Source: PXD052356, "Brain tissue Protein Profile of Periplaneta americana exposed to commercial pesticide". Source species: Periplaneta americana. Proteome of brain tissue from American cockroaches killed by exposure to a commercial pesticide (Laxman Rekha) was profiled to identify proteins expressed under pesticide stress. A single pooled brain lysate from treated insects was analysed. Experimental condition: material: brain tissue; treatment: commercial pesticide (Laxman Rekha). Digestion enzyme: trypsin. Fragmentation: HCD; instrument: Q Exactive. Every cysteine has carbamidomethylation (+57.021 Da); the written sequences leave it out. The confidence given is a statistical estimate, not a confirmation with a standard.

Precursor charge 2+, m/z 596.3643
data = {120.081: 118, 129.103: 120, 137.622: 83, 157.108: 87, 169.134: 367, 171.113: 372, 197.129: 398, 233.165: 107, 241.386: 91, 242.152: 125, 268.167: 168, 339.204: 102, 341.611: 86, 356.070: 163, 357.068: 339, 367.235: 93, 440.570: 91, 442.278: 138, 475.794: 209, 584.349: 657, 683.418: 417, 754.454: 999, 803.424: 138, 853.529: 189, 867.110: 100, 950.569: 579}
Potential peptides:
- VAAPVAVAAPVAR (confidence 99%)
Modifications: none
Elemental formula: C54H94N16O14
Bonds covered: 7 of 12
Measured neutral mass: 1190.714 Da
Residues whose order the peaks leave open: V1-A2, P10-R13
Ions assigned:
y_1-H2O: 157.108
internal PV-CO: 169.134
b_2: 171.113
internal PV: 197.129
b_3: 242.152
internal APV: 268.167
b_4: 339.204
internal PVAV: 367.235
y_4: 442.278
y_10++: 475.794
y_6: 584.349
y_7: 683.418
y_8: 754.454
y_9: 853.529
y_10: 950.569